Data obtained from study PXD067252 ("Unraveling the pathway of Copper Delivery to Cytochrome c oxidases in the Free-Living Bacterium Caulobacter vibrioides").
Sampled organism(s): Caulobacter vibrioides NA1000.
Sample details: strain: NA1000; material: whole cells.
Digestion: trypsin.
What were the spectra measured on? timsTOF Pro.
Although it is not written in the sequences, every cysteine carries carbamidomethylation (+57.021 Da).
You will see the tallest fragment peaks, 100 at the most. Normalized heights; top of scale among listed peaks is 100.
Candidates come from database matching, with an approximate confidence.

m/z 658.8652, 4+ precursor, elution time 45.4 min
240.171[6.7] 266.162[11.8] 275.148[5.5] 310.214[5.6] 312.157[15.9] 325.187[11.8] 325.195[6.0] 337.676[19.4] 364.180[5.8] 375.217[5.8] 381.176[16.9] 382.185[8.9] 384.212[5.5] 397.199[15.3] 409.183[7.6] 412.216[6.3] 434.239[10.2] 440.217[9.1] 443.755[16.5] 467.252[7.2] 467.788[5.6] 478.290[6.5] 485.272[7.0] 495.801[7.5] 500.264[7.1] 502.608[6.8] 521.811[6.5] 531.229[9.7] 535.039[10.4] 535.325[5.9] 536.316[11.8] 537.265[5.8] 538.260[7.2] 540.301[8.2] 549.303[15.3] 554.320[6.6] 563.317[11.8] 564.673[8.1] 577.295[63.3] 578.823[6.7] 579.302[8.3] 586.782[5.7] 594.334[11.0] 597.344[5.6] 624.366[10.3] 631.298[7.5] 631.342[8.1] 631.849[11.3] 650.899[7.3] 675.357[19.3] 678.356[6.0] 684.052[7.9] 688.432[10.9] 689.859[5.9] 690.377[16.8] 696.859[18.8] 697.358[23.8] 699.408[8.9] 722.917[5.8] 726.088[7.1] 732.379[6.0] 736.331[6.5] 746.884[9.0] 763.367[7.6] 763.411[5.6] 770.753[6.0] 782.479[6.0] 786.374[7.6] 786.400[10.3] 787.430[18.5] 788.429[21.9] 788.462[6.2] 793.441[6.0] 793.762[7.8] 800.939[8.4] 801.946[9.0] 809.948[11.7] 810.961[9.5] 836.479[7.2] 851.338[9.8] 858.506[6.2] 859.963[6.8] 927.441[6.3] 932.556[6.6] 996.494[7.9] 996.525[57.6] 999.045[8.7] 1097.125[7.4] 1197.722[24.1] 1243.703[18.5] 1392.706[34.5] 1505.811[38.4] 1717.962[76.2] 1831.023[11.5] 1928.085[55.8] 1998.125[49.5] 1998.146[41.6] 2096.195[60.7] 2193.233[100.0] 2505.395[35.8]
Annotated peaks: {"2193.233": "y20", "1717.962": "y15", "577.295": "int PVDPPA", "2096.195": "y19", "996.525": "y9", "1928.085": "y17", "1505.811": "y13", "1392.706": "y12", "697.358": "y12^2+i", "696.859": "y12^2", "1243.703": "y23-H2O^2", "381.176": "int DPPA", "312.157": "int PVD", "397.199": "int MHK", "266.162": "y2-H2O", "325.187": "b4", "809.948": "y14^2", "1831.023": "y16", "631.849": "y11^2+i", "786.400": "y7", "531.229": "y4", "440.217": "b5", "699.408": "y19^3", "800.939": "y14-H2O^2", "540.301": "y14^3", "631.342": "y11^2", "1097.125": "y20^2", "502.608": "y13^3", "412.216": "a5", "537.265": "b6", "310.214": "int PLV"}
Candidates:
- GAPVDPPAPLVLIMHKPLGVVCSHK	high, 99%
PTMs: only the fixed ones
Calculated monoisotopic mass: 2631.4393 Da
Mass error: -2.9 ppm
Share of listed intensity explained: 51%
Bond coverage: 13 of 24
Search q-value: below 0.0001
Protein: Pseudouridine synthase (CCNA_01915, A0A0H3C9F0)
Protein's organism: Caulobacter vibrioides